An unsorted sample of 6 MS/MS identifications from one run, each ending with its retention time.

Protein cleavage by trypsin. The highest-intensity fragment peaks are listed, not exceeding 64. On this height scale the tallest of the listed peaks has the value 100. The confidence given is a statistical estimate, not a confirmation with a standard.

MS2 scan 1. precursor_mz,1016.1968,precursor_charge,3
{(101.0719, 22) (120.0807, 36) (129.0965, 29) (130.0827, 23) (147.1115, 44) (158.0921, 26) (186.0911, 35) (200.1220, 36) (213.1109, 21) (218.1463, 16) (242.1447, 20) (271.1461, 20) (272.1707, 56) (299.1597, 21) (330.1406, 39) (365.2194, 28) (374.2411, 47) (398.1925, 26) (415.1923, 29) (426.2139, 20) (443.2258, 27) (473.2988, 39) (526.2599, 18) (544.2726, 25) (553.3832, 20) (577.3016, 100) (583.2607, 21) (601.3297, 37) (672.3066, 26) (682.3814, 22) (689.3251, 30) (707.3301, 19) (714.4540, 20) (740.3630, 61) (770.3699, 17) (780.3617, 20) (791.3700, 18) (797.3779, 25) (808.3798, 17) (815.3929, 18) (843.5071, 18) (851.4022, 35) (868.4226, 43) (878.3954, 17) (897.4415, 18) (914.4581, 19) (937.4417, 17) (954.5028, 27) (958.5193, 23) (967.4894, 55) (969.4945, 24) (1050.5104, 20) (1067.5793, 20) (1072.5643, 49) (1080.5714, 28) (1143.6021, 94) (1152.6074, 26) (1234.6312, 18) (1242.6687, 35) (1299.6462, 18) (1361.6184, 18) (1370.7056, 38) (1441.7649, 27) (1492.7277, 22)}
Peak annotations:
- y10, 1143.60
- y9, 1072.56
- y3, 374.24
- y1, 147.11
- b4, 330.14
- y11, 1242.67
- b7-H2O, 689.33
- y13, 1441.76
- b5, 443.23
- b6, 544.27
- y8, 958.52
- Imm-Q, 101.07
- b14, 1492.73
- y19-H2O^2+, 1067.58
- y6, 714.45
- b7, 707.33
- b13-H2O, 1361.62
- b6-H2O, 526.26
- b8, 808.38
- b9-NH3, 878.40
Possible peptides:
1) GSNALTYTSDQLQLLAQVANDELQVNIK	0.99
Probably mixed in: NANDSVTIVAAGTMTNLAM[Oxidation]ALVQYPDFAK [z=3] - y3 365.22, y5 577.30, y6 740.36, b8 815.39, y7 868.42, b9 914.46, y8 967.49, y9 1080.57
Retention time: 85.3 min

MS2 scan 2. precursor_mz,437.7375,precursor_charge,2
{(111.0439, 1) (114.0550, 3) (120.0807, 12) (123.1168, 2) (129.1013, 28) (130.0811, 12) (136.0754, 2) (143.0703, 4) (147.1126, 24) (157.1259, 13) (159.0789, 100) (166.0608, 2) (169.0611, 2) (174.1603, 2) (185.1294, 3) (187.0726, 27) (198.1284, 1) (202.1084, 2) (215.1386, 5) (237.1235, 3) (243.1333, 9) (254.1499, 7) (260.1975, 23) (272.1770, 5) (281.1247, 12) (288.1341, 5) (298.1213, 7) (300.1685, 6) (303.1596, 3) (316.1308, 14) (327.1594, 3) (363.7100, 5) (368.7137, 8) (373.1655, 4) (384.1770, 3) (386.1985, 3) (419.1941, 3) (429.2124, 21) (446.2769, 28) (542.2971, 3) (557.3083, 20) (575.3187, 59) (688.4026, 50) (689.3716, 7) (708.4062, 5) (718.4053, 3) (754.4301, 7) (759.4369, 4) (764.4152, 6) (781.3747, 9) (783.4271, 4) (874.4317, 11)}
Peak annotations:
- a2, 159.08
- y4, 575.32
- y5, 688.40
- y3, 446.28
- y1-H2O, 129.10
- b2, 187.07
- y1, 147.11
- y2, 260.20
- int. IEW, 429.21
- y4-H2O, 557.31
- int. EW, 316.13
- int. IE, 243.13
- int. EW-H2O, 298.12
- int. WL, 300.17
- int. WL-CO, 272.18
- int. IE-CO, 215.14
- int. EW-CO, 288.13
- y6, 759.44
- int. IEWL, 542.30
- int. AI, 185.13
- b2-H2O, 169.06
Possible peptides:
1) DAIEWLK	0.99
Retention time: 42.5 min

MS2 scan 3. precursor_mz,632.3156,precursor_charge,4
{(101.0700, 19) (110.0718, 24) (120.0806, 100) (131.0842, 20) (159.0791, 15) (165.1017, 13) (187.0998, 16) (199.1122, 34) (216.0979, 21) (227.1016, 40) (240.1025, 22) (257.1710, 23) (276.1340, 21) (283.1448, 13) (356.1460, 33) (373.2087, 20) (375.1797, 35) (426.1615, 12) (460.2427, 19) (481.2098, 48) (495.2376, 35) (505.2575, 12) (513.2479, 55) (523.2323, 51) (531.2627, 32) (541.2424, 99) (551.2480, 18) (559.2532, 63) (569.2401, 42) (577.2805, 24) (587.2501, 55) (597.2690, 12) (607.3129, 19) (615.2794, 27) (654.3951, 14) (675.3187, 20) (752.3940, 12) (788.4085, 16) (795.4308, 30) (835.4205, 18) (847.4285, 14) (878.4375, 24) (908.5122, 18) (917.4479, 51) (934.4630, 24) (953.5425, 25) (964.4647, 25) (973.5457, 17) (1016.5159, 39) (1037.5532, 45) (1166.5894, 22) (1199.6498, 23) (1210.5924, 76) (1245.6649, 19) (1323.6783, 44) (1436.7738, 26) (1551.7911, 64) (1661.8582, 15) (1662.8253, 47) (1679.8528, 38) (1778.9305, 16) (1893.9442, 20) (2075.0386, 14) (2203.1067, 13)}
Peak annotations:
- Imm-F, 120.08
- y10, 1210.59
- y13, 1551.79
- y7, 917.45
- y14-NH3, 1662.83
- y11, 1323.68
- y8, 1016.52
- y14, 1679.85
- b6-H2O, 615.28
- y12, 1436.77
- y9^2+, 577.28
- Imm-H, 110.07
- y5, 675.32
- y16, 1893.94
- Imm-Q, 101.07
- y6, 788.41
- y15, 1778.93
- b2, 159.08
- y14-H2O, 1661.86
- y18-H2O, 2075.04
- y19-H2O, 2203.11
Possible peptides:
1) SAFQQADVQDIIGHVELSEHFR	0.99
Retention time: 54.5 min

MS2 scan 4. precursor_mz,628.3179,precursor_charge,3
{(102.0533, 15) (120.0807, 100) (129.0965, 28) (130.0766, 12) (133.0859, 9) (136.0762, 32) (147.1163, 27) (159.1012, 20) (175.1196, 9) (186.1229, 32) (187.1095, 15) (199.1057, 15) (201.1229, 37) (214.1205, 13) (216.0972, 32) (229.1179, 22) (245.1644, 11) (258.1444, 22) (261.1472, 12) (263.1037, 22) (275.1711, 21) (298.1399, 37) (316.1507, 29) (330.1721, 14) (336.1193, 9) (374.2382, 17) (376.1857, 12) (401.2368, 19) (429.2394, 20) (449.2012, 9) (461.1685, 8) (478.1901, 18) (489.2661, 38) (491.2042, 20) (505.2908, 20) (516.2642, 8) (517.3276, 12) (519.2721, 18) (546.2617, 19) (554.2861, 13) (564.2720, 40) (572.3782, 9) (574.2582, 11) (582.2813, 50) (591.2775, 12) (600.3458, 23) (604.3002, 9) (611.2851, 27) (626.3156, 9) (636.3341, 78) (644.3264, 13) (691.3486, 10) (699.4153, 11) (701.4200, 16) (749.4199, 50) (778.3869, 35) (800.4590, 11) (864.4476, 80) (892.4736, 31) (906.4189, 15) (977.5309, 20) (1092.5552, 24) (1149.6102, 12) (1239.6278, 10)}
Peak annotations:
- Imm-F, 120.08
- y7, 864.45
- y5, 636.33
- y6, 749.42
- y4, 489.27
- int. IS, 201.12
- b3-H2O, 298.14
- int. SQ, 216.10
- b3, 316.15
- y9, 1092.56
- y2-NH3, 258.14
- int. FD, 263.10
- int. DL, 229.12
- y2, 275.17
- y8, 977.53
- b4, 429.24
- a4, 401.24
- int. SQFD, 478.19
- y3, 374.24
- b8, 906.42
- b2, 187.11
- b6, 644.33
- int. FDL, 376.19
- y10, 1239.63
- b6-H2O, 626.32
- b5, 516.26
Possible peptides:
1) VSEISQFDLDLFDVQK	0.99
Retention time: 68.8 min

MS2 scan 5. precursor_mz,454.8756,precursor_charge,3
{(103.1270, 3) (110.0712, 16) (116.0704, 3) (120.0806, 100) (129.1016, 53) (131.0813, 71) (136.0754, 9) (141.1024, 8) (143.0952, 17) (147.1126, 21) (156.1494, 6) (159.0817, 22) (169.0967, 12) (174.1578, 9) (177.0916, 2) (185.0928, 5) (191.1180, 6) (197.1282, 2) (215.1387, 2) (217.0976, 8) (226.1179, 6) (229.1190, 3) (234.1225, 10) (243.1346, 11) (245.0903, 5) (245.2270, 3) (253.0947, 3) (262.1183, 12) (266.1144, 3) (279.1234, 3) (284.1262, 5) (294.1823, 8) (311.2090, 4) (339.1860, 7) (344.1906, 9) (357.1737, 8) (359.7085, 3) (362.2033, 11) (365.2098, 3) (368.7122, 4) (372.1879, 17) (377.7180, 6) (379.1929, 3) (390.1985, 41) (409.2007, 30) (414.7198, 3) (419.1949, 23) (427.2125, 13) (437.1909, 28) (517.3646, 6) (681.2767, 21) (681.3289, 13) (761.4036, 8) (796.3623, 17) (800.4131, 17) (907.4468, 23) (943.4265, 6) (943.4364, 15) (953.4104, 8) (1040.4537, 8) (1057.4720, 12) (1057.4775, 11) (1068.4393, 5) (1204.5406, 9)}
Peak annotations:
- Imm-F, 120.08
- a2, 131.08
- y1-H2O, 129.10
- y1, 147.11
- y6, 796.36
- Imm-H, 110.07
- y5, 681.33
- y8, 1057.47
- Imm-Y, 136.08
- y9, 1204.54
- y2, 294.18
- y8-NH3, 1040.45
- y7, 943.43
Possible peptides:
1) SAFNFDHSYFK	0.99
Retention time: 34.5 min

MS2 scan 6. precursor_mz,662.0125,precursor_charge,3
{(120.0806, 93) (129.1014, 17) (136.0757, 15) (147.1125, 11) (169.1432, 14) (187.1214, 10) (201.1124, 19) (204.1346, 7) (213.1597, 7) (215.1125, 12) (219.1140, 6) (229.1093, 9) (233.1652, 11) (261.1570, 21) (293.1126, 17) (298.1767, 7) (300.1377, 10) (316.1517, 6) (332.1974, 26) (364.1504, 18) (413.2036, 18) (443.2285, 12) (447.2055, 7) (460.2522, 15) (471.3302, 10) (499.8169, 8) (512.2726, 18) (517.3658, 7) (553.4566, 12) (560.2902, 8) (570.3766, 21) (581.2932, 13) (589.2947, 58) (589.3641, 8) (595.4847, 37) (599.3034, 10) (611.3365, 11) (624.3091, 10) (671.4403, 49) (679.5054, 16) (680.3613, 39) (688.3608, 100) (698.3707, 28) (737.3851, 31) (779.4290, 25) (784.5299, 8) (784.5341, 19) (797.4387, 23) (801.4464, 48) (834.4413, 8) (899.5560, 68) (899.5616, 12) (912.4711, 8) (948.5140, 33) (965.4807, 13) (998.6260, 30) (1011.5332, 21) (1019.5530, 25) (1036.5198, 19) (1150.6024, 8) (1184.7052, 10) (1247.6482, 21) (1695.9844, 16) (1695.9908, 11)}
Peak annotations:
- y7, 688.36
- Imm-F, 120.08
- y6, 589.29
- y8, 801.45
- y9, 948.51
- b6, 737.39
- y4, 332.20
- y10, 1019.55
- y12, 1247.65
- y3, 261.16
- b9, 1036.52
- int. YEA, 364.15
- int. YE, 293.11
- y1-H2O, 129.10
- Imm-Y, 136.08
- y5, 460.25
- b8, 965.48
- y5-NH3, 443.23
- y1, 147.11
- int. PMA, 300.14
- y11, 1150.60
- int. PMAFL, 560.29
- b7, 834.44
- int. LV, 213.16
- y2, 204.13
- int. AFPM, 447.21
- int. AF, 219.11
Possible peptides:
1) LLYEAFPMAFLVEQAGGK	0.99
Retention time: 84.8 min